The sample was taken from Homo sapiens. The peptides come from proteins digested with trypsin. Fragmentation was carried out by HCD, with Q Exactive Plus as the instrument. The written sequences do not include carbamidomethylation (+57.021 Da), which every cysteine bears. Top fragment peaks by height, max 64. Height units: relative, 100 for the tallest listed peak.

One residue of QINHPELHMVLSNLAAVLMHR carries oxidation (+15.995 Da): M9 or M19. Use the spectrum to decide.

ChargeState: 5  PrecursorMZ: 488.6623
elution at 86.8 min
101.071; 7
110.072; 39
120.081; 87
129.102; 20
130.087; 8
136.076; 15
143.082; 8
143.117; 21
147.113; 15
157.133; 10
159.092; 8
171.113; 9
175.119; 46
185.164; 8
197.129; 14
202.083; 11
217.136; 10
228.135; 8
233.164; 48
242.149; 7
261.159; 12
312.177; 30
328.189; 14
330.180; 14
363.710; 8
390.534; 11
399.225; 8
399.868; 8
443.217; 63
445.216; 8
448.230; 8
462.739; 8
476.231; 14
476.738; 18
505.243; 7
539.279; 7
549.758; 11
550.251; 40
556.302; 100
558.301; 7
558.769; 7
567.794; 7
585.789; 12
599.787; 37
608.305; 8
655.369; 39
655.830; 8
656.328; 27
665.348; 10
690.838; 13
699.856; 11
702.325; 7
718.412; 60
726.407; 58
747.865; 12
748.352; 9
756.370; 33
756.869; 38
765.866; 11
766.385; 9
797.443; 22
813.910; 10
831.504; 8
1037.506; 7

The assignment to M9 agrees with y3 at 443.217, y4 at 556.302 and y6 at 726.407, while the assignment to M19 does not. The modified residue is M9: QINHPELHM(+15.99)VLSNLAAVLMHR.

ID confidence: almost certain
Matched peaks: {"175.119": "y1", "312.177": "y2", "443.217": "y3", "556.302": "y4", "655.369": "y5", "328.189": "y5++", "726.407": "y6", "363.710": "y6++", "797.443": "y7", "399.225": "y7++", "242.149": "b2", "558.769": "b9++", "608.305": "b10++", "539.279": "y4-NH3", "476.231": "b4-NH3", "702.325": "b6-NH3", "476.738": "b8-NH3++", "549.758": "b9-H2O++", "550.251": "b9-NH3++", "599.787": "b10-NH3++", "655.830": "b11-H2O++", "656.328": "b11-NH3++", "756.370": "b13-H2O++", "756.869": "b13-NH3++", "101.071": "a1", "143.082": "int(AA)", "143.117": "int(AV-CO)", "171.113": "int(AV)", "202.083": "int(SN)", "228.135": "int(IN)", "110.072": "immonium H"}